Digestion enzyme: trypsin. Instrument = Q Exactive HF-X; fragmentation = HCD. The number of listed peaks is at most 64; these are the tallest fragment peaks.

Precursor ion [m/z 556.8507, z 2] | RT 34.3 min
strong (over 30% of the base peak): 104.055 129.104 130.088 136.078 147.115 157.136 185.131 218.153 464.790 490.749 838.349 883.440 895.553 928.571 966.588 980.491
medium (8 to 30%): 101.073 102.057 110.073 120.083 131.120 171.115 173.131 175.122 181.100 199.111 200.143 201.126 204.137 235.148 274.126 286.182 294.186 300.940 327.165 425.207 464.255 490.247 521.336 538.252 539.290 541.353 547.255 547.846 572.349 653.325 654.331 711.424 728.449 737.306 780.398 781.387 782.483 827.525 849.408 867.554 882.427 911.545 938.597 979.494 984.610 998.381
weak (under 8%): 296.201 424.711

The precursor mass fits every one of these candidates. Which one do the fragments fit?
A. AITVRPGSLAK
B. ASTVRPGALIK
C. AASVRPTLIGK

A (AITVRPGSLAK). Tally of matched b and y ions: 12 for A, 2 for B and 3 for C.

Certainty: 99%
Peak annotations: 129.10 [y1-H2O+] | 130.09 [y1-NH3+] | 147.12 [y1+] | 157.14 [a2+] | 185.13 [b2+] | 200.14 [y2-H2O+] | 201.13 [y2-NH3+] | 218.15 [y2+] | 286.18 [b3+] | 464.79 [y9++] | 521.34 [y10++] | 541.35 [b5+] | 547.85 [parent-H2O++] | 572.35 [y6+] | 711.42 [y7-NH3+] | 728.45 [y7+] | 827.53 [y8+] | 867.55 [a9+] | 895.55 [b9+] | 911.55 [y9-NH3+] | 928.57 [y9+] | 938.60 [a10+] | 966.59 [b10+]
Probable co-eluting peptide: MPTQETEFK, 2+, precursor 555.77. Ions: 294.19 [y2+] | 653.33 [y5+] | 781.39 [y6+] | 882.43 [y7+] | 979.49 [y8+]